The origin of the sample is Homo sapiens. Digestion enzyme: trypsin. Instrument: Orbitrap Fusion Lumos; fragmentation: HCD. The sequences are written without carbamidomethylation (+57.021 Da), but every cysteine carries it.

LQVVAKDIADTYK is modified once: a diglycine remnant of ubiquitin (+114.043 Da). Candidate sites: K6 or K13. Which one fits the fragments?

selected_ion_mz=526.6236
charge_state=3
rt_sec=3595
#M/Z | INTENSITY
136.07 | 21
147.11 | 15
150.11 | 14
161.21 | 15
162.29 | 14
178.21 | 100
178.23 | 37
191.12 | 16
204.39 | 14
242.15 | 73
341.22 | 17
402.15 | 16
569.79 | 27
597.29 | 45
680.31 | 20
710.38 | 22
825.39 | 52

Localization to K6 is in line with y5 at 597.29, y6 at 710.38 and y7 at 825.39; localization to K13 is not. Assigned site K6: LQVVAK(+114.04)DIADTYK.

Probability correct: 0.99
Annotation: 147.11 (y1 +K), 597.29 (y5), 710.38 (y6 +I), 825.39 (y7 +D), 569.79 (y9²⁺ +AK(+114.04)), 242.15 (b2 +LQ), 341.22 (b3 +V), 136.07 (immonium Y)